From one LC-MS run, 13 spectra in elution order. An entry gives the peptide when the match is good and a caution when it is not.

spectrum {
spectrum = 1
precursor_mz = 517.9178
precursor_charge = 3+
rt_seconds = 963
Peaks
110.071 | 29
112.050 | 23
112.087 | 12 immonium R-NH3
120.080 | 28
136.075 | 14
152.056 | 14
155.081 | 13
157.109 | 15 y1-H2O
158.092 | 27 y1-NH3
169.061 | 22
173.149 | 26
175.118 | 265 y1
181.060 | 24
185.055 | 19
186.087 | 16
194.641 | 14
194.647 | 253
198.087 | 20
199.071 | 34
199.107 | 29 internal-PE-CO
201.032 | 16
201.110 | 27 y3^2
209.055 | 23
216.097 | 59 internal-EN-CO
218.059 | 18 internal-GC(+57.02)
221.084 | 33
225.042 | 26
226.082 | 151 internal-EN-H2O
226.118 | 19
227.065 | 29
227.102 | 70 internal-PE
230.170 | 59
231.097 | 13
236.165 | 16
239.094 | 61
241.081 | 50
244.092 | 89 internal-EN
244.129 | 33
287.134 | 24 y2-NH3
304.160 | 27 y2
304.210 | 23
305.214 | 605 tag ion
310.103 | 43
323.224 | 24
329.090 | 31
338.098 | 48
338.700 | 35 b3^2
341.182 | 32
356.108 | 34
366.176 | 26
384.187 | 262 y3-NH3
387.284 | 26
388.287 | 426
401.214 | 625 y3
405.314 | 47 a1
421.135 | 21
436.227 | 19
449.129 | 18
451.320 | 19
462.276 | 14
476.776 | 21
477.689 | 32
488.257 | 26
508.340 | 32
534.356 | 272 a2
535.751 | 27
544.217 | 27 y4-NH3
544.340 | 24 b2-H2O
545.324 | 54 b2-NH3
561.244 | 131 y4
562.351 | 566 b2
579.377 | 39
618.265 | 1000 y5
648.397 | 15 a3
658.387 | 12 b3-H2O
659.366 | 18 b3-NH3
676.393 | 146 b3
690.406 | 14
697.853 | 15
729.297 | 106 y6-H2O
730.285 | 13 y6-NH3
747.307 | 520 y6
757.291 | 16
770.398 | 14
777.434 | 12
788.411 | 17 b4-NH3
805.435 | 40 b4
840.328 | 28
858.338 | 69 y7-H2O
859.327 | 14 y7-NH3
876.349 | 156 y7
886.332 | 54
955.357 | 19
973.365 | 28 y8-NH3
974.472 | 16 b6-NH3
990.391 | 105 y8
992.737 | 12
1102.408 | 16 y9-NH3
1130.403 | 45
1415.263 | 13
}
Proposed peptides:
1) (+304.21)-KENEEGC(+57.02)PER (0.60)
2) K(+304.21)ENEEGC(+57.02)PER (0.35)
Too few site-determining ions to place the modification firmly.

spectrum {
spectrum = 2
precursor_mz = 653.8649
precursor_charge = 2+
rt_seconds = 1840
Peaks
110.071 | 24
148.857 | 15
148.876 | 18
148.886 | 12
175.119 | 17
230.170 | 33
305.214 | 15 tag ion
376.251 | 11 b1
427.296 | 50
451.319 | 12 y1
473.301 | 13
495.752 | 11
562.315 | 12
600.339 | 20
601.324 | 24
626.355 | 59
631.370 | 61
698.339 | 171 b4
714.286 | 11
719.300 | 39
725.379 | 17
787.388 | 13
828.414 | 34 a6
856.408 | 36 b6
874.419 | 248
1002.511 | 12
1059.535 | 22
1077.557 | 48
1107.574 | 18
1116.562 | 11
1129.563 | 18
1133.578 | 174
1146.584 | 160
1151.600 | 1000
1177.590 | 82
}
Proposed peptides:
1) (+304.21)-AQGDASK(+304.21) and a sodium ion in place of a proton (+21.982 Da), position not fixed by the fragments (0.40)

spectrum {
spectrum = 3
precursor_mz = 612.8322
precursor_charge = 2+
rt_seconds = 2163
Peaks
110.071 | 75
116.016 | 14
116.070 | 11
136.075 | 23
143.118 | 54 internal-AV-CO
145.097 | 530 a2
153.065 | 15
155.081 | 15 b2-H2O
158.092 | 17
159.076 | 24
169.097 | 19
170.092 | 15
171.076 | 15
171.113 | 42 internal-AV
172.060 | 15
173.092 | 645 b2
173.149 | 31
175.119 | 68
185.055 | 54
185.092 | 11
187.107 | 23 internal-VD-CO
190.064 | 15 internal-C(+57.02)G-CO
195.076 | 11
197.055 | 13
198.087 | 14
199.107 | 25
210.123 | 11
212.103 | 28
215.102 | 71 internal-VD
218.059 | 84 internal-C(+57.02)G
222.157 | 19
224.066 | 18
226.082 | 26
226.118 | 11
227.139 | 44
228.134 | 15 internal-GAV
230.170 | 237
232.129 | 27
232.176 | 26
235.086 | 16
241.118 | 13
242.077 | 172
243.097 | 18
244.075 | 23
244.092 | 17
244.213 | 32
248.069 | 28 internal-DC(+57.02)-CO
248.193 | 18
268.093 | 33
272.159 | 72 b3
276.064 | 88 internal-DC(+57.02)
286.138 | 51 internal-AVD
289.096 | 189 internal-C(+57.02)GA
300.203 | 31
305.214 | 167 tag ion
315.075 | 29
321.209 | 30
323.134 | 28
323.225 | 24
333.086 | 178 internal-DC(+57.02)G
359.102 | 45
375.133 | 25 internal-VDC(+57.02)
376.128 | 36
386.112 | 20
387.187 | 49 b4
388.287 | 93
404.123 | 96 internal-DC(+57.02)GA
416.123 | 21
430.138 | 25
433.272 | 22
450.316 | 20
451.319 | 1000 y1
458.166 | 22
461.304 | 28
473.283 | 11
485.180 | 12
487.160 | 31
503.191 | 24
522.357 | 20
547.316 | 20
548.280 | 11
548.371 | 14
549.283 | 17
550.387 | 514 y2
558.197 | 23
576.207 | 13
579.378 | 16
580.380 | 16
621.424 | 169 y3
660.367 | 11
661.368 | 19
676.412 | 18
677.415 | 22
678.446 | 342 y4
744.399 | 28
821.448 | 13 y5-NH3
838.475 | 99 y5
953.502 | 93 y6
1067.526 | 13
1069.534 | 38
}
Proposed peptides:
1) TAVDC(+57.02)GAVK(+304.21) (0.99)
Modified residues: carbamidomethylation on C5 and a TMTpro tag on K9
Explained intensity: 69%

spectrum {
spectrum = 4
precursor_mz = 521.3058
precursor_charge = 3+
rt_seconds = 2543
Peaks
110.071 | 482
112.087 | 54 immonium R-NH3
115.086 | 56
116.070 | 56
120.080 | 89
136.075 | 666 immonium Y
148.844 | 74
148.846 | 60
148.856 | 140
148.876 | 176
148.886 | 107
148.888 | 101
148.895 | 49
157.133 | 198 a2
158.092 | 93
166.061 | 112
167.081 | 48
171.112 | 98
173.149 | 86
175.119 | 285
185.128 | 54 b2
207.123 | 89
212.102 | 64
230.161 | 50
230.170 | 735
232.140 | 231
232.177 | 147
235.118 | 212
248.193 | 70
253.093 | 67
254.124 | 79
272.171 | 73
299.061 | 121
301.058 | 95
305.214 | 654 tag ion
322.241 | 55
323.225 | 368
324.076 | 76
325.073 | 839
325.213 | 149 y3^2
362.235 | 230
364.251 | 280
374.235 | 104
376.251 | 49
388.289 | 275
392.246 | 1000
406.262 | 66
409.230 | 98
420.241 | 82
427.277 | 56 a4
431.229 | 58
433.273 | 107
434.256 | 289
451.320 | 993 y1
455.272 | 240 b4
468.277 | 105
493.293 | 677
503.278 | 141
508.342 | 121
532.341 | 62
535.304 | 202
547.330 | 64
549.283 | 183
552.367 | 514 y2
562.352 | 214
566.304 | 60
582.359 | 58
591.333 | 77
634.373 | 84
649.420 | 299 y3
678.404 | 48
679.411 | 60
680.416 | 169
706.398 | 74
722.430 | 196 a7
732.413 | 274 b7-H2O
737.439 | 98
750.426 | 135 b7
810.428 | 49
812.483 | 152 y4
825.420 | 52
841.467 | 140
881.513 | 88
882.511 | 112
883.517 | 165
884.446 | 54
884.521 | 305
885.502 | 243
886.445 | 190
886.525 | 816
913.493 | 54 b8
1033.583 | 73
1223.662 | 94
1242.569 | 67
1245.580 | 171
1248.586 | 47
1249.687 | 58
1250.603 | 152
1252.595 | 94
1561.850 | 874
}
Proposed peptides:
1) ALNRPPTYPTK(+304.21) (0.99)
Modified residues: a TMTpro tag on K11
Explained intensity: 24%

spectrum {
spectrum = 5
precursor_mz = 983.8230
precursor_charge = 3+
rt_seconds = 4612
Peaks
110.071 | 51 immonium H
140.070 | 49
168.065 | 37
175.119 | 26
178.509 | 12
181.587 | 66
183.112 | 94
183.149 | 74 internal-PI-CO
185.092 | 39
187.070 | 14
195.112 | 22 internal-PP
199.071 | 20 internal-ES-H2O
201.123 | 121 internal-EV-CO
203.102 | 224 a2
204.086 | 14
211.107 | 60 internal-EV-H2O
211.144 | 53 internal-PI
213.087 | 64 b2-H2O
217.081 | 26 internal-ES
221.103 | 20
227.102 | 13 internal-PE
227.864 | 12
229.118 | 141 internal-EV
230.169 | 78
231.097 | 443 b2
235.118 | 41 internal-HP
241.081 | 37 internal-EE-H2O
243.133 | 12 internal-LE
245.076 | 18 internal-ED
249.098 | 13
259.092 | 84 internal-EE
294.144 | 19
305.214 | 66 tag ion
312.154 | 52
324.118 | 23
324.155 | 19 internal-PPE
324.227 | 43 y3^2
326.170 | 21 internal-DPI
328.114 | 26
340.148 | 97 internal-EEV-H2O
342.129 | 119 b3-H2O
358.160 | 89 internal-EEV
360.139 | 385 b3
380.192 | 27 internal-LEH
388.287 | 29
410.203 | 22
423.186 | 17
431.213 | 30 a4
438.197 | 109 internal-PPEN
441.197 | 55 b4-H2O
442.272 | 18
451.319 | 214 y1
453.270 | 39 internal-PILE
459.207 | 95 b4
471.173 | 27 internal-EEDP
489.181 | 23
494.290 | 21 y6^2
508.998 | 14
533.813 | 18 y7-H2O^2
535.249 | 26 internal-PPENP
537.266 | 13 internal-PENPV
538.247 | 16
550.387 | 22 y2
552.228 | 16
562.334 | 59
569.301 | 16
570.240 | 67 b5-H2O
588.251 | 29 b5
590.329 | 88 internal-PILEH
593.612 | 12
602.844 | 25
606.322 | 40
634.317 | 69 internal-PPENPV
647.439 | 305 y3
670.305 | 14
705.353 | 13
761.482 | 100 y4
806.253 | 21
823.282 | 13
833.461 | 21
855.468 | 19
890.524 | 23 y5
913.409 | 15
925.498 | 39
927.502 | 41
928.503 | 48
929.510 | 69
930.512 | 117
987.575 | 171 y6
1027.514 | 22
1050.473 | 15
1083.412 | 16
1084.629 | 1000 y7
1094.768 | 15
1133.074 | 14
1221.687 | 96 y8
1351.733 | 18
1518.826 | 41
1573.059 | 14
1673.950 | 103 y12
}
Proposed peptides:
1) TEEVEVESEEDPILEHPPENPVK(+304.21) (0.99)
Modified residues: a TMTpro tag on K23
Explained intensity: 77%

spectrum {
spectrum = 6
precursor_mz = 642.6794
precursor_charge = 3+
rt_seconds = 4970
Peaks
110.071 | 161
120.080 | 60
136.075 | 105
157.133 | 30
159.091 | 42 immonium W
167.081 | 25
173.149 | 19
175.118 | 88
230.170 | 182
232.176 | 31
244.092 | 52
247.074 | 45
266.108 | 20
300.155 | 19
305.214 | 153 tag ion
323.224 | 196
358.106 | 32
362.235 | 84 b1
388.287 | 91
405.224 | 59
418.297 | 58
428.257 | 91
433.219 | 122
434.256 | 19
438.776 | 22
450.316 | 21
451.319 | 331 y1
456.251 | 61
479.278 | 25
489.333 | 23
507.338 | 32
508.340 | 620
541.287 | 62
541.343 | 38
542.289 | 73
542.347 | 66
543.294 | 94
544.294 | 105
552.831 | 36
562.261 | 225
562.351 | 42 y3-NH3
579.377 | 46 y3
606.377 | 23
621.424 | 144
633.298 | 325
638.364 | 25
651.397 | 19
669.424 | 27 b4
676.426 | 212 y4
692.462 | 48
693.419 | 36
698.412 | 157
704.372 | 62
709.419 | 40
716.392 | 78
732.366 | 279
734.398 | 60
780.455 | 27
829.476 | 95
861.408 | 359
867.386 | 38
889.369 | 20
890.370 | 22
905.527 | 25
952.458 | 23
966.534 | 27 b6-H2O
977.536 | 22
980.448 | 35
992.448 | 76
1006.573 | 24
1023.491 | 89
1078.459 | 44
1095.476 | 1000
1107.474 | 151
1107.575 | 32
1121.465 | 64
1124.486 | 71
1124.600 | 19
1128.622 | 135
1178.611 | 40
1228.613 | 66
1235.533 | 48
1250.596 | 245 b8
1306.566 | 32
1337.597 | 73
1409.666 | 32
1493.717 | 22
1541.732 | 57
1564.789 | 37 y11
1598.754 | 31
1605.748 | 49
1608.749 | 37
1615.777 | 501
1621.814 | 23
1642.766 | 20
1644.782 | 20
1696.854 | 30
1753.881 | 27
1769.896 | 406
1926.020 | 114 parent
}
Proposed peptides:
1) (+304.21)-GPPLWEEDPGAK(+304.21) and a sodium ion in place of a proton (+21.982 Da), position not fixed by the fragments (0.35)

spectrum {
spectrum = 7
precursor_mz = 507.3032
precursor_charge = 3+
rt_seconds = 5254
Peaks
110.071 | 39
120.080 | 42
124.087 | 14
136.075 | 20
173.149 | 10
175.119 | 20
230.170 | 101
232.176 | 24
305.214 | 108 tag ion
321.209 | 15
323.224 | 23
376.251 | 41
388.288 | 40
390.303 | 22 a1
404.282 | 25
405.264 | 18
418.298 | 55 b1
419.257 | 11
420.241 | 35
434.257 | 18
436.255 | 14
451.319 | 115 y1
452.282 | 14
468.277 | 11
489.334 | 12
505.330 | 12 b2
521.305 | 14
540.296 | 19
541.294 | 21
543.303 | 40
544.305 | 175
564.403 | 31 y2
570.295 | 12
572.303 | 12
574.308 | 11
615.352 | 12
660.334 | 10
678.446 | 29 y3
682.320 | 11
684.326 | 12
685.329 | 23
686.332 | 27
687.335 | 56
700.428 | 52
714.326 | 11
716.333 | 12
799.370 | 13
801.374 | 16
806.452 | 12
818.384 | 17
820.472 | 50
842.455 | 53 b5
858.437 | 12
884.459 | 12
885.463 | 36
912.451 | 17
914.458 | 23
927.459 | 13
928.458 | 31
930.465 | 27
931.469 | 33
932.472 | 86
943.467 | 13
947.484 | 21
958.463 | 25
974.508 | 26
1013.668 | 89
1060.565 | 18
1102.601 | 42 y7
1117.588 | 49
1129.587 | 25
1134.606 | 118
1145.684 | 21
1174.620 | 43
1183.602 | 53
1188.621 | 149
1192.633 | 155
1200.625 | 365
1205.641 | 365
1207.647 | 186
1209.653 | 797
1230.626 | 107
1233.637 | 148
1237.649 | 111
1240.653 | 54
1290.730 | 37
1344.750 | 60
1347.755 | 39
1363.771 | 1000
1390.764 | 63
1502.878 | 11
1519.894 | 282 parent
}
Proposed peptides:
1) (+304.21)-LSSLDNLK(+304.21) with a sodium ion in place of a proton (+21.982 Da); the site is not settled (0.40)

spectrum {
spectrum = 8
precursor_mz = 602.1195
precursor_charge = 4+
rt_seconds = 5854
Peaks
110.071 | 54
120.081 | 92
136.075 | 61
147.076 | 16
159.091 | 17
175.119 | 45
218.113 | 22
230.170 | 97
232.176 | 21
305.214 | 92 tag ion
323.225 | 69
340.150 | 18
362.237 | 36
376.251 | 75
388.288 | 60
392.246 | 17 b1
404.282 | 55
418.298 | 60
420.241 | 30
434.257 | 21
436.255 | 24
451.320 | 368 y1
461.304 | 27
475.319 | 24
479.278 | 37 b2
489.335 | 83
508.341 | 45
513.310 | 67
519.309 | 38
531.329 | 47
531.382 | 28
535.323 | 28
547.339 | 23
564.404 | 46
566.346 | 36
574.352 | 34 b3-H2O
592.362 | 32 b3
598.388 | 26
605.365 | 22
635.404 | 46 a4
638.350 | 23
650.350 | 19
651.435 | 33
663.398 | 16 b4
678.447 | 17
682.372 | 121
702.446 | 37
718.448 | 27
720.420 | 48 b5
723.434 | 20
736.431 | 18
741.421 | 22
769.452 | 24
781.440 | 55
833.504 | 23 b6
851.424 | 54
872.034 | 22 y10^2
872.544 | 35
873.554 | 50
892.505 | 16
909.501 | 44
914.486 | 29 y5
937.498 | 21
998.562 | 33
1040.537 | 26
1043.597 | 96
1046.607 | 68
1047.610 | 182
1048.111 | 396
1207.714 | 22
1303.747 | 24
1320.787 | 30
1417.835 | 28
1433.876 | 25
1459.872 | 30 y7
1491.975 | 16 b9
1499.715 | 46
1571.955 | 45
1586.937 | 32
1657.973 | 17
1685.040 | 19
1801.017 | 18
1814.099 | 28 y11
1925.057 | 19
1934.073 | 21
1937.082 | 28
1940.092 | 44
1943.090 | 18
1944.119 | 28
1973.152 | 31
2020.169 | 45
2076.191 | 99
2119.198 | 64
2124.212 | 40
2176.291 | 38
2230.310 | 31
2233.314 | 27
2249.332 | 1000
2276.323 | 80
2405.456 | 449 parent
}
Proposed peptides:
1) (+304.21)-SSIAGLLLK(+304.21)PTNEK(+304.21) with a sodium ion in place of a proton (+21.982 Da); the site is not settled (0.40)

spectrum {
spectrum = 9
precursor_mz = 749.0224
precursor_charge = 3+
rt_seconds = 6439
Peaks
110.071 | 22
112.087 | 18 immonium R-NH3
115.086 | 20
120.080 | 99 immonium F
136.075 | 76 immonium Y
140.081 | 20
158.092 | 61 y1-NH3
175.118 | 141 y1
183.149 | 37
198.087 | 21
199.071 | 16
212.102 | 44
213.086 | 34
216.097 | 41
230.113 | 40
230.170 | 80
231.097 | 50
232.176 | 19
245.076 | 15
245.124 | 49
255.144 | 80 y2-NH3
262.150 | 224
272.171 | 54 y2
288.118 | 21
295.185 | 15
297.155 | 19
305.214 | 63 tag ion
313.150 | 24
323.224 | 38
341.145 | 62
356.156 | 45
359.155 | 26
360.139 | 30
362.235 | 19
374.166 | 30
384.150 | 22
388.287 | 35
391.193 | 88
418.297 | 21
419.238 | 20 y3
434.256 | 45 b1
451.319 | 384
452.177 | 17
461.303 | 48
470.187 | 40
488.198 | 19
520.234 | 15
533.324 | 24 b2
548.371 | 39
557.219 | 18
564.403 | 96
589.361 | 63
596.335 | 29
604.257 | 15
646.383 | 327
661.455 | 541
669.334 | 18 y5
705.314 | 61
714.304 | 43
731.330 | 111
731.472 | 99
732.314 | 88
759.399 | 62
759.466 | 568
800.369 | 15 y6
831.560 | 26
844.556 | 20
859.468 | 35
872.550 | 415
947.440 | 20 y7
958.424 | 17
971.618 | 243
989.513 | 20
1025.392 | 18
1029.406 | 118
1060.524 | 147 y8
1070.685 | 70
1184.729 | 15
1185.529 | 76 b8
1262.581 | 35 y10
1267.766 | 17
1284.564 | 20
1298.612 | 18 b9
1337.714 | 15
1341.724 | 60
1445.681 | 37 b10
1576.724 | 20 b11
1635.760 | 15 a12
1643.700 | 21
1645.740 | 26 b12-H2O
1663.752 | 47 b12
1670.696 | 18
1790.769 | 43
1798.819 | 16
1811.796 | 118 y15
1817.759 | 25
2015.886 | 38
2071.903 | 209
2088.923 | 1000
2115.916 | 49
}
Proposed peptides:
1) (+304.21)-EVQGNESDLFMSYFPR with a sodium ion in place of a proton (+21.982 Da); the site is not settled (0.90)

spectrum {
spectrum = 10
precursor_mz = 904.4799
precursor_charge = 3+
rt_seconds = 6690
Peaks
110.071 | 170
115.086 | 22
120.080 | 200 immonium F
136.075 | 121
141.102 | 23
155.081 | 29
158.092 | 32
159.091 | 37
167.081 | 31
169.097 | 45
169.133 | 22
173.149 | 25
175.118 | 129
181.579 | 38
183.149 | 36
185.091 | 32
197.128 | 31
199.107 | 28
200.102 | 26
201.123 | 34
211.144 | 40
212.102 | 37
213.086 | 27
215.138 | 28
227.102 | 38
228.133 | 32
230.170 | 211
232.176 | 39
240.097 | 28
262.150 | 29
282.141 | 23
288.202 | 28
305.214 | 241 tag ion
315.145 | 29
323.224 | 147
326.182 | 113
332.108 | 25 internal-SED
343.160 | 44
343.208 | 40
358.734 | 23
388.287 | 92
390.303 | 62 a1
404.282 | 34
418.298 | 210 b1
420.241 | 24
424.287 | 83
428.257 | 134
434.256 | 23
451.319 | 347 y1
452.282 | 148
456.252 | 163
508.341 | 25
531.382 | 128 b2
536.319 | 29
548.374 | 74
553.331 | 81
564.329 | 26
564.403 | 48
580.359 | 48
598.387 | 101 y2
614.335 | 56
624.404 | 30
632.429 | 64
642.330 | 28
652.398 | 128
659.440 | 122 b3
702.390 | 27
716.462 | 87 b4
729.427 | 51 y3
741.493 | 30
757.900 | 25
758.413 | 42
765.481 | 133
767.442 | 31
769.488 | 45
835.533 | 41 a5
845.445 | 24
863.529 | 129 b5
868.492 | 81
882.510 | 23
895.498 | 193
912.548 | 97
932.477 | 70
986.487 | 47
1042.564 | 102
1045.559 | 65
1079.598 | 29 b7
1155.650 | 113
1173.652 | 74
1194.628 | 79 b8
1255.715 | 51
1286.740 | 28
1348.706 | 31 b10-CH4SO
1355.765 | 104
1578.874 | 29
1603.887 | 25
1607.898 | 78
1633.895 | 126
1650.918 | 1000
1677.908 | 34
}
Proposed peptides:
1) (+304.21)-LLQGFSEDM(+15.99)AIQAQQMFK(+304.21) with an M+2 precursor (0.95)
Modified residues: a TMTpro tag on the N-terminus, oxidation on M9 and a TMTpro tag on K18
Explained intensity: 24%

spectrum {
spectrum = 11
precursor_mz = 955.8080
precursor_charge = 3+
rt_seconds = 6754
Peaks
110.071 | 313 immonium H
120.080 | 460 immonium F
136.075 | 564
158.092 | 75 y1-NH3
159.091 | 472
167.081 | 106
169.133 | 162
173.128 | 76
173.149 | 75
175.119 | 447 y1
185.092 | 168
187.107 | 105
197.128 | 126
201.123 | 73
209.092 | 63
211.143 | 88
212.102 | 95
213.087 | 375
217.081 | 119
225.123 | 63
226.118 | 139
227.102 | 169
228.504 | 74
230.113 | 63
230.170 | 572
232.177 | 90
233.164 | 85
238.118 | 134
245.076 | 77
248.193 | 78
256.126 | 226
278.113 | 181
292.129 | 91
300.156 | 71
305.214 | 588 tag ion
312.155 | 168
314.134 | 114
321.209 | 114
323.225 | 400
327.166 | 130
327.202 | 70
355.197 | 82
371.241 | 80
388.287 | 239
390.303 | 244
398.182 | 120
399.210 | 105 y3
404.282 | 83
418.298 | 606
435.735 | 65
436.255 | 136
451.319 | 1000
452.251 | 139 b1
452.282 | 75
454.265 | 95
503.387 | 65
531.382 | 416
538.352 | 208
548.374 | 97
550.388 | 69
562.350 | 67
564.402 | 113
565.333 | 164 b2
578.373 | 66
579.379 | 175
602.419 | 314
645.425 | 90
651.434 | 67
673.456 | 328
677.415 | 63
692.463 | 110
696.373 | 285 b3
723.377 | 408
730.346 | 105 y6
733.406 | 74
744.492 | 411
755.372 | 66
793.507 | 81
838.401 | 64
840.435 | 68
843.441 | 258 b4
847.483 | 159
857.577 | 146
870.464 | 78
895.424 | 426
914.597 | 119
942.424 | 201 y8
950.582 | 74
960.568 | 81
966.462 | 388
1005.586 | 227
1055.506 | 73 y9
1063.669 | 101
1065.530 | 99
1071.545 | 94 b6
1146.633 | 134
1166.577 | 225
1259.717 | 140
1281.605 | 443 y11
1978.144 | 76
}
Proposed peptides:
1) (+304.21)-M(+15.99)IMFLDELGNVPELPDTTEHSR with an M+1 precursor (0.95)
Modified residues: a TMTpro tag on the N-terminus and oxidation on M1
Explained intensity: 21%

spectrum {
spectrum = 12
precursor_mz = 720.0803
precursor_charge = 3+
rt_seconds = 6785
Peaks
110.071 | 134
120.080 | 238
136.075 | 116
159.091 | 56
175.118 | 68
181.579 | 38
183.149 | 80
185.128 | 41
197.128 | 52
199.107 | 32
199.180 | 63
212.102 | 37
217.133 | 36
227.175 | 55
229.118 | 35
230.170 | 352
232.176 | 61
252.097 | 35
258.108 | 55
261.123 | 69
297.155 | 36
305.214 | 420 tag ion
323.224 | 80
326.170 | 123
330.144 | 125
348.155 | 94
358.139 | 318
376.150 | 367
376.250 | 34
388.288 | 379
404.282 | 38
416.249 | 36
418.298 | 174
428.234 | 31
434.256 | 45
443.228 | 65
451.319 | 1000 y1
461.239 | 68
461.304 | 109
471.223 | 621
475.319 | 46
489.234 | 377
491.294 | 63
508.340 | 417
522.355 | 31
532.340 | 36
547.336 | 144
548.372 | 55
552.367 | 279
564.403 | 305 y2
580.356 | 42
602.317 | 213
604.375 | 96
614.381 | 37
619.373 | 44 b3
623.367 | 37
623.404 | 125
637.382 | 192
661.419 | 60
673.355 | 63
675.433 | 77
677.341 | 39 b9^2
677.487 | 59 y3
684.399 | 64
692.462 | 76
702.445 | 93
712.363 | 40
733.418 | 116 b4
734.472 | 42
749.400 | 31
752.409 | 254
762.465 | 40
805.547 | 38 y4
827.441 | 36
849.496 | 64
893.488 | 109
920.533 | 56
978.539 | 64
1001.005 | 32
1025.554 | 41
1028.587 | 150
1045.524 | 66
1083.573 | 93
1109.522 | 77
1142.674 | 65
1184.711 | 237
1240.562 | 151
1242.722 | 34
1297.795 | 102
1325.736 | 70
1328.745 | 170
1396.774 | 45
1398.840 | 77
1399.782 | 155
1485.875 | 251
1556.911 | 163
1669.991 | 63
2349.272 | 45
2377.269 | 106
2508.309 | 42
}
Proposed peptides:
1) (+304.21)-SINNPDMRVQILK(+304.21), carrying a sodium ion in place of a proton (+21.982 Da) at an undetermined site (0.85)

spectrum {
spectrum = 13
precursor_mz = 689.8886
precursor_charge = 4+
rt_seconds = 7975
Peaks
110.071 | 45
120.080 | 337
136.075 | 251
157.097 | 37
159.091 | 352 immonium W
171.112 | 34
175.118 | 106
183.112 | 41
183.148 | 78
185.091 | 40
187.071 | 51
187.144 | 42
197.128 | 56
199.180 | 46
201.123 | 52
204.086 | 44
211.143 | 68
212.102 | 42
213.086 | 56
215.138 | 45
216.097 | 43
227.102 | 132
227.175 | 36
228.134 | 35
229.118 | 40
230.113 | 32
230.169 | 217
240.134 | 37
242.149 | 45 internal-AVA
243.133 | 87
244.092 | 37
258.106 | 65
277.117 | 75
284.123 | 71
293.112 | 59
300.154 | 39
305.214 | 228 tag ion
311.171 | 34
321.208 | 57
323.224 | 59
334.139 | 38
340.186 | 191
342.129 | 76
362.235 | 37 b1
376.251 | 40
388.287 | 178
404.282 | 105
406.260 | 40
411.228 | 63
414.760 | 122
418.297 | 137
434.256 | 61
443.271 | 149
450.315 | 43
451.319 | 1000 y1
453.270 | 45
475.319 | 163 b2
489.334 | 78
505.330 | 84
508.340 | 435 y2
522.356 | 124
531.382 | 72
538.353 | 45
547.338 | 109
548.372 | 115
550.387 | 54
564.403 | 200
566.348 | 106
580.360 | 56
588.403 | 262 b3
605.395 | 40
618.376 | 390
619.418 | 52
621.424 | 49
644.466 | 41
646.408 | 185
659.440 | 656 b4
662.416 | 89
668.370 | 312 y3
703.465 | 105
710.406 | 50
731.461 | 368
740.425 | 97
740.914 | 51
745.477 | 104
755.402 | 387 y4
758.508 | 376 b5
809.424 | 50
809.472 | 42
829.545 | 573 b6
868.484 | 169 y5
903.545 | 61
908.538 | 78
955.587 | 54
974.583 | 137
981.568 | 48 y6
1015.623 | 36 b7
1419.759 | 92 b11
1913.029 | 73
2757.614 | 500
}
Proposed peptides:
1) (+304.21)-GILAVAWSMADP(+15.99)ELLLSC(+57.02)GK(+304.21) with an M+1 precursor (0.70)
2) (+304.21)-GILAVAWSM(+15.99)ADPELLLSC(+57.02)GK(+304.21) with an M+1 precursor (0.20)
Too few site-determining ions to place the modification firmly.

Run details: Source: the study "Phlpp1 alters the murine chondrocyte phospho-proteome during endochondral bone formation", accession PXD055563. Source organism: Mus musculus. Proteins were cut into peptides with trypsin. The instrument used was Orbitrap Fusion Lumos.